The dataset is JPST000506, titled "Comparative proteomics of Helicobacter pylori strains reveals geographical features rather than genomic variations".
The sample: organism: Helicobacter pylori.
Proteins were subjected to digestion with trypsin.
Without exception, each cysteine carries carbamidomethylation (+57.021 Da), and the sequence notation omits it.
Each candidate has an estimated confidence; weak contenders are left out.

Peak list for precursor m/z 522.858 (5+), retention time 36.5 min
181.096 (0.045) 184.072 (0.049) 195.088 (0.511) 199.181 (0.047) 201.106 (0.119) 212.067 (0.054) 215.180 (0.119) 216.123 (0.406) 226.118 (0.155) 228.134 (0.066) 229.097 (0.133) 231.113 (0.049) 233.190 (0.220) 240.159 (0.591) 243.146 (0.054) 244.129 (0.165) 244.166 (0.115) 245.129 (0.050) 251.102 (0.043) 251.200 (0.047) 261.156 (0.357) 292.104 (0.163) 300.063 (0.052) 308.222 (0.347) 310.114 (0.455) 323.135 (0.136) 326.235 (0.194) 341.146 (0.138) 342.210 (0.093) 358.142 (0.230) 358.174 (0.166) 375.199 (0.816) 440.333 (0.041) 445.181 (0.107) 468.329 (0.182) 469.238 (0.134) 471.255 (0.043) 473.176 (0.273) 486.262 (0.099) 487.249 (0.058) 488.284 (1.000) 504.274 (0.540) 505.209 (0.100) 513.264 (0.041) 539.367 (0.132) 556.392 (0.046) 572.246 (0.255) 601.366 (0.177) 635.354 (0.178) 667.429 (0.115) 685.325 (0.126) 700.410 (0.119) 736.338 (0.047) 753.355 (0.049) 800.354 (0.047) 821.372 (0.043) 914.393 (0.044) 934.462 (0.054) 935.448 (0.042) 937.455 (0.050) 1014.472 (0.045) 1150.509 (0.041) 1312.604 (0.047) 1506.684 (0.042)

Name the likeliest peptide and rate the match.
GHDYVLDNVHFHAPMEFLINNK, very strong

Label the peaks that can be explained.
195.088: b2 | 228.134: internal IN | 243.146: y2-H2O | 244.129: y2-NH3 | 261.156: y2 | 292.104: b3-H2O | 310.114: b3 | 358.142: internal PME | 358.174: y3-NH3 | 375.199: y3 | 445.181: a4 | 471.255: y4-NH3 | 473.176: b4 | 488.284: y4 | 505.209: internal PMEF | 572.246: b5 | 601.366: y5 | 685.325: b6 | 753.355: b13²⁺ | 800.354: b7 | 914.393: b8 | 1150.509: b10

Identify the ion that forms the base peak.
The ion at m/z 488.284 is y4, corresponding to the last 4 residues (INNK), charge 1+.

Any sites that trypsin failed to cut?
There are none.